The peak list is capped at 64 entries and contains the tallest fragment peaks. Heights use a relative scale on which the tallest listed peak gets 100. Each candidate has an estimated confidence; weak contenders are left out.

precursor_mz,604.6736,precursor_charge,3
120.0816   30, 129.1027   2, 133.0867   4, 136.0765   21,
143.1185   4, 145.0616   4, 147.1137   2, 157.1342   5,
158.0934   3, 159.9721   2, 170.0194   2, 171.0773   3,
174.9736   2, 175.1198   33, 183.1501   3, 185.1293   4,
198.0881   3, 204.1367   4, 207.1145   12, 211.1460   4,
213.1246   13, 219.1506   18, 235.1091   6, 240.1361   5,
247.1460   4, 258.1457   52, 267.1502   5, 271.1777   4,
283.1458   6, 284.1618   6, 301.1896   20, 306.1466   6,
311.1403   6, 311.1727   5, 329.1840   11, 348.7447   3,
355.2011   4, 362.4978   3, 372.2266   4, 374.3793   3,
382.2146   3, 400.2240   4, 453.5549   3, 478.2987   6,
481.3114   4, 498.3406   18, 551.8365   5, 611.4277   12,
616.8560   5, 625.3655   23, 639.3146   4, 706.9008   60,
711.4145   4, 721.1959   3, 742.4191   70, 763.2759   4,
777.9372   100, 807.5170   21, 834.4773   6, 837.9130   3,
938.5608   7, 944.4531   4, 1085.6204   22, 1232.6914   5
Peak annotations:
120.0816,F immonium
136.0765,Y immonium
145.0616,b2
157.1342,LA-CO internal
158.0934,y1-NH3
175.1198,y1
183.1501,LP-CO internal
185.1293,LA internal
207.1145,AY-CO internal
211.1460,LP internal
235.1091,AY internal
240.1361,b3-H2O
258.1457,b3
271.1777,y2-NH3
283.1458,YF-CO internal
301.1896,a4
306.1466,AAY internal
311.1403,YF internal
311.1727,b4-H2O
329.1840,b4
372.2266,a5
382.2146,b5-H2O
400.2240,b5
478.2987,y8²⁺
481.3114,y4-NH3
498.3406,y4
551.8365,y9²⁺
611.4277,y5
616.8560,y10-NH3²⁺
625.3655,y10²⁺
706.9008,y11²⁺
742.4191,y12²⁺
777.9372,y13²⁺
807.5170,y7-NH3
834.4773,y14²⁺
938.5608,y8-NH3
1232.6914,y10-NH3
Candidates, best first: {"SGLAAYFFMGRLPLLR": "firm"}
Calculated mass: 1810.9916 Da
Share of listed intensity explained: 81%
Bond coverage: 10 of 15
Source protein: CKLF-like MARVEL transmembrane domain-containing protein 6 (CMTM6, Q9NX76)
Location: 23-38
Organism: Homo sapiens
Observed mass: 1810.999 Da
Order taken from the database: S1-G2, M9-R11, P13-L15

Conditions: Species of origin: Homo sapiens. Digestion protease: trypsin. Fragmentation by HCD.